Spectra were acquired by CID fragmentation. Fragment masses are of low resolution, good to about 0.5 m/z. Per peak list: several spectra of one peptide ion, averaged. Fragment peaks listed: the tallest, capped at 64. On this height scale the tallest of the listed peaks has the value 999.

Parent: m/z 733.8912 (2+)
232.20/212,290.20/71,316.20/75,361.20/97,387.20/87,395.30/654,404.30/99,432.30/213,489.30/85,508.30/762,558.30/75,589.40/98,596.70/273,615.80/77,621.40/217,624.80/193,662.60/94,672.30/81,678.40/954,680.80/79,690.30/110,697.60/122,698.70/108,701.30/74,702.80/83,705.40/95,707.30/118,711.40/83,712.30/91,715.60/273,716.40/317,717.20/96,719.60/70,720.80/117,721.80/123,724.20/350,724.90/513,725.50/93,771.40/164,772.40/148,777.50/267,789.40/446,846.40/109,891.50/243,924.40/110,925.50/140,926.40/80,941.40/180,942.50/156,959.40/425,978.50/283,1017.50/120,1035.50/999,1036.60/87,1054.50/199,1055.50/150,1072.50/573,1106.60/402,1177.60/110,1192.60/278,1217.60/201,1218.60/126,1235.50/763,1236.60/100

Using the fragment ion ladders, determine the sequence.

Given a precursor m/z of 733.8912 and a charge of 2+, the neutral mass equals 1465.768 Da.

y ladder from the C-terminus, baseline water + proton = 19.018:
y2 232.20: +213.18 = a mass that would fit G + R, or N + V
y3 395.30: +163.10 = Y
y4 508.30: +113.00 = L/I
y5 621.40: +113.10 = L/I
y6 678.40: +57.00 = G
y7 777.50: +99.10 = V
y8 891.50: +114.00 = N
y9 978.50: +87.00 = S
y10 1035.50: +57.00 = G
y11 1106.60: +71.10 = A
y12 1177.60: +71.00 = A
Gap from the last y ion to MH+: 289.18 = a mass that would fit C + W

b series | from N-terminus | start H+ (1.007):
b ion 290.20: +289.19 = a mass that would fit C + W
b ion 361.20: +71.00 = A
b ion 432.30: +71.10 = A
b ion 489.30: +57.00 = G
b ion 690.30: +201.00 = a mass that would fit N + S
b ion 789.40: +99.10 = V
b ion 846.40: +57.00 = G
b ion 959.40: +113.00 = L/I
b ion 1072.50: +113.10 = L/I
b ion 1235.50: +163.00 = Y
Final b -> MH+ less water: 213.26 = a mass that would fit G + R, or N + V

That gives {289.19}AAGSNVGLLY{213.18}; these steps do not settle the rest. Each L may be isoleucine.

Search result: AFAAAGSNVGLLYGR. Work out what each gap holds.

AFA accounts for the 289.19 gap (calc. 289.143).
GR accounts for the 213.18 gap (calc. 213.123).
Total: 1465.768 Da calculated, 1465.768 Da from the precursor.

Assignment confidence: 99%
Peak assignments:
y2+	232.20
b3+	290.20
b4+	361.20
y3+	395.30
a5+	404.30
b5+	432.30
b6+	489.30
y4+	508.30
b7-H2O+	558.30
y12++	589.40
y13-H2O++	615.80
y5+	621.40
y13++	624.80
b8-H2O+	672.30
y6+	678.40
b8+	690.30
p-H2O++	724.90
b9-H2O+	771.40
y7+	777.50
b9+	789.40
b10+	846.40
y8+	891.50
b11-H2O+	941.40
b11+	959.40
y9+	978.50
y10+	1035.50
y10+ isotope	1036.60
b12-H2O+	1054.50
b12-H2O+ isotope	1055.50
b12+	1072.50
y11+	1106.60
y12+	1177.60
b13-H2O+	1217.60
b13+	1235.50
b13+ isotope	1236.60